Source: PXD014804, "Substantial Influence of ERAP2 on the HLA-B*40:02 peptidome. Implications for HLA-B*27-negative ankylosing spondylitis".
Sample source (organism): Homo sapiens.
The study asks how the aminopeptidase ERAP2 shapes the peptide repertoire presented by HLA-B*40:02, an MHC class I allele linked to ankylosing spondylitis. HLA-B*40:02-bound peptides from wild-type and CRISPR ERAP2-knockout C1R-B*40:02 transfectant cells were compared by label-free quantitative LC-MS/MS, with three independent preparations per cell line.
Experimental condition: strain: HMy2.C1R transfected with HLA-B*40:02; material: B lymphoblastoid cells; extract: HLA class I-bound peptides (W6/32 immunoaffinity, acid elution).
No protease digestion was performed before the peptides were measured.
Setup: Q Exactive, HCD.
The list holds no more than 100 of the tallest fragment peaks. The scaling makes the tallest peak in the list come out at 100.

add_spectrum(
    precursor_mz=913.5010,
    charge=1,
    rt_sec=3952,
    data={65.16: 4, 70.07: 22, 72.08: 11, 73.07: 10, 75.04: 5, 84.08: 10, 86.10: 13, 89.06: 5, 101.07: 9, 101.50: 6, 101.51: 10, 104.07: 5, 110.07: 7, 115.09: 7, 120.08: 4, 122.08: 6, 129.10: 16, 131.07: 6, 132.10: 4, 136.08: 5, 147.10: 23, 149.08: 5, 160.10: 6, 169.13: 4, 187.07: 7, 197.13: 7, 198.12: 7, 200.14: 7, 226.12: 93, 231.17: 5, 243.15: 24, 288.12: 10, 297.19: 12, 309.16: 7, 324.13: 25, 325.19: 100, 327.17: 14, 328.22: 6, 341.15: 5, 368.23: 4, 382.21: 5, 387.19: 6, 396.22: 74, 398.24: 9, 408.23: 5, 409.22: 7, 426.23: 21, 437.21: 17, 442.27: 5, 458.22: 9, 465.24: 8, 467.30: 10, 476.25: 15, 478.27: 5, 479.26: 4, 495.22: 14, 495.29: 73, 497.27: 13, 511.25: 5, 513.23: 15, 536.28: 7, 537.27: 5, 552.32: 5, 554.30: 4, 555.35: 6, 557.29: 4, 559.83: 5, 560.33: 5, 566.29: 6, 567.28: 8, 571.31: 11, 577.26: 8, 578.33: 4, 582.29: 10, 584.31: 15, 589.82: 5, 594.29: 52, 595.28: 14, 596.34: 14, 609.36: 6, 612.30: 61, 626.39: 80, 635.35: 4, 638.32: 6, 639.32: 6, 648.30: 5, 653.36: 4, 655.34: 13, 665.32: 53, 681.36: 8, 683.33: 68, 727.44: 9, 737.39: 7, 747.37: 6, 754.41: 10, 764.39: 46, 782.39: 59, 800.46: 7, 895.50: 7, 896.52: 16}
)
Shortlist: {"GETPQVAVI": "confident"}
Mods: none
Precursor error: +2.3 ppm
Share of listed intensity explained: 53%
Cleavages seen: 6 of 8
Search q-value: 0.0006
Observed mass: 912.494 Da
Order not shown by the fragments: G1-E2, P4-Q5
Fragment annotation: 132.10 -> y1, 231.17 -> y2, 626.39 -> y6, 727.44 -> y7, 187.07 -> b2, 288.12 -> b3, 513.23 -> b5, 612.30 -> b6, 683.33 -> b7, 609.36 -> y6-NH3, 495.22 -> b5-H2O, 594.29 -> b6-H2O, 665.32 -> b7-H2O, 764.39 -> b8-H2O, 655.34 -> a7, 895.50 -> precursor-H2O, 309.16 -> TPQ-H2O internal, 325.19 -> PQV internal, 327.17 -> TPQ internal, 396.22 -> PQVA internal, 398.24 -> QVAV internal, 426.23 -> TPQV internal, 495.29 -> PQVAV internal, 70.07 -> imm(P), 72.08 -> imm(V), 86.10 -> imm(L/I), 101.07 -> imm(Q)